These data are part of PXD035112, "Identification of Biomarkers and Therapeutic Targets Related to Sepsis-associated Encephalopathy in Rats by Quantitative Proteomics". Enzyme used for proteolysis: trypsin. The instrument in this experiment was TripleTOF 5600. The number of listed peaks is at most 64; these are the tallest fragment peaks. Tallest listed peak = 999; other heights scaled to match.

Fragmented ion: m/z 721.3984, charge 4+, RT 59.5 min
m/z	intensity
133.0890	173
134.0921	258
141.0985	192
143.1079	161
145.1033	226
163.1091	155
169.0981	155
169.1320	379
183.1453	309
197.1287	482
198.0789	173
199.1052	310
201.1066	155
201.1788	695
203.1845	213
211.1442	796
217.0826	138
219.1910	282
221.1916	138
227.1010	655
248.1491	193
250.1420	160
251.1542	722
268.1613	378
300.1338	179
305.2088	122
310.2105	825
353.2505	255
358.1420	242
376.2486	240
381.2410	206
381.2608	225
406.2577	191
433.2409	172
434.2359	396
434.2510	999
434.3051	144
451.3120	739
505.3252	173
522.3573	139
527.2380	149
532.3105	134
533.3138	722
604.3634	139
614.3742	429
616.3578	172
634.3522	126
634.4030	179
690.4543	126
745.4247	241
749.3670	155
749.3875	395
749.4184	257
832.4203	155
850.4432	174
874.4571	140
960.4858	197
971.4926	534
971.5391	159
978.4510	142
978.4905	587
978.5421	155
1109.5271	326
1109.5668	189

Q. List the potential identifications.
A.
1. (itraq8)-EVTDTQMPLVAPVILPEMYK(itraq8) (high, 99%)

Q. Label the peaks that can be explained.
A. int(VAP) at 268.1613, cleaved tag at 305.2088, int(PLV) at 310.2105, a1+ at 406.2577, b1+ at 434.2510, y1+ at 451.3120, a2+ at 505.3252, b2+ at 533.3138, y2+ at 614.3742, b3-H2O+ at 616.3578, b3+ at 634.3522, y3+ at 745.4247, b4+ at 749.3875, b5-H2O+ at 832.4203, b5+ at 850.4432, y4+ at 874.4571, b6-H2O+ at 960.4858, y5+ at 971.4926, b6+ at 978.4905, b7+ at 1109.5271

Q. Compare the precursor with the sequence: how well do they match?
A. Computed m/z 721.4021, giving -5.2 ppm error.

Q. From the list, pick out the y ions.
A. y1, y2, y3, y4 and y5.

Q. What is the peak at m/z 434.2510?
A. For m/z 434.2510, the assignment is b1+: the first residue (E), charge 1+.